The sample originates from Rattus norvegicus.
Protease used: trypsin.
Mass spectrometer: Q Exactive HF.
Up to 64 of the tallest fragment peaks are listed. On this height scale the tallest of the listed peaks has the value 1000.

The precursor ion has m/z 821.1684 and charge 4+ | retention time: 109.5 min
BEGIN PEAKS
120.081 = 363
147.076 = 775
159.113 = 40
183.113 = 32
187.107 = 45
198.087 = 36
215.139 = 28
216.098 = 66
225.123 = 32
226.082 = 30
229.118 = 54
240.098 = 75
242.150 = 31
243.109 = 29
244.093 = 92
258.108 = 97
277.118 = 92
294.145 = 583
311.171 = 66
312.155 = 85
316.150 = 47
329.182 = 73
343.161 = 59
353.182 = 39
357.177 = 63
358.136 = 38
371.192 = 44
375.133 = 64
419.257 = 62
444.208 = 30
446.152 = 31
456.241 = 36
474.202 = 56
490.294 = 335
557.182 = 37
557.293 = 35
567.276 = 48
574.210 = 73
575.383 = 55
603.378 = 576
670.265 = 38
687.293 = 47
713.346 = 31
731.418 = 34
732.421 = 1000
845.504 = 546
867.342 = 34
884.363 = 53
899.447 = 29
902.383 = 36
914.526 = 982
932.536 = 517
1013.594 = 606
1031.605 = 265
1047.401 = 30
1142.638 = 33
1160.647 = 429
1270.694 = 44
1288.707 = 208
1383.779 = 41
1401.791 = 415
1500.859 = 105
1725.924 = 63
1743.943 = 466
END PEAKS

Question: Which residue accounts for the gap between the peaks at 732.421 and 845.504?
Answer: The gap amounts to 113.083; the matching residue is leucine or isoleucine (L/I) at residue mass 113.084.

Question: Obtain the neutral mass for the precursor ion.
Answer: From (m/z − 1.00728) × 4 we get 3280.644 Da.

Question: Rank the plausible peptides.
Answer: [TMTpro]-NAIELSVEQLVNEMVSEDNQINTLFQ
Estimated probability: 99%

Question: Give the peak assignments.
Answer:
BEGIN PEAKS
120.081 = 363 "Imm-F"
147.076 = 775 "y1"
159.113 = 40 "int. SV-CO"
183.113 = 32 "unassigned"
187.107 = 45 "int. SV"
198.087 = 36 "int. NT-H2O"
215.139 = 28 "int. TL"
216.098 = 66 "int. NT"
225.123 = 32 "unassigned"
226.082 = 30 "int. NE-H2O"
229.118 = 54 "int. VE"
240.098 = 75 "int. EQ-H2O"
242.150 = 31 "int. QL"
243.109 = 29 "int. NQ"
244.093 = 92 "int. NE"
258.108 = 97 "int. EQ"
277.118 = 92 "y2-NH3"
294.145 = 583 "y2"
311.171 = 66 "int. INT-H2O"
312.155 = 85 "unassigned"
316.150 = 47 "int. SVE"
329.182 = 73 "int. INT"
343.161 = 59 "int. VNE"
353.182 = 39 "int. EQL-H2O"
357.177 = 63 "int. VEQ"
358.136 = 38 "int. DNQ"
371.192 = 44 "int. EQL"
375.133 = 64 "int. NEM"
419.257 = 62 "b1"
444.208 = 30 "int. SVEQ"
446.152 = 31 "int. SEDN"
456.241 = 36 "unassigned"
474.202 = 56 "int. VNEM"
490.294 = 335 "b2"
557.182 = 37 "unassigned"
557.293 = 35 "unassigned"
567.276 = 48 "unassigned"
574.210 = 73 "unassigned"
575.383 = 55 "a3"
603.378 = 576 "b3"
670.265 = 38 "unassigned"
687.293 = 47 "unassigned"
713.346 = 31 "unassigned"
731.418 = 34 "unassigned"
732.421 = 1000 "b4"
845.504 = 546 "b5"
867.342 = 34 "unassigned"
884.363 = 53 "unassigned"
899.447 = 29 "unassigned"
902.383 = 36 "unassigned"
914.526 = 982 "b6-H2O"
932.536 = 517 "b6"
1013.594 = 606 "b7-H2O"
1031.605 = 265 "b7"
1047.401 = 30 "unassigned"
1142.638 = 33 "b8-H2O"
1160.647 = 429 "b8"
1270.694 = 44 "b9-H2O"
1288.707 = 208 "b9"
1383.779 = 41 "b10-H2O"
1401.791 = 415 "b10"
1500.859 = 105 "b11"
1725.924 = 63 "b13-H2O"
1743.943 = 466 "b13"
END PEAKS

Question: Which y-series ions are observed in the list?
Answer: y1 and y2.

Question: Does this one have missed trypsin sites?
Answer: The peptide contains none.

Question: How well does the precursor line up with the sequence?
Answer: The calculated value is m/z 821.1687, and the resulting error is -0.4 ppm.

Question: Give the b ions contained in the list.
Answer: b1, b2, b3, b4, b5, b6, b7, b8, b9, b10, b11 and b13.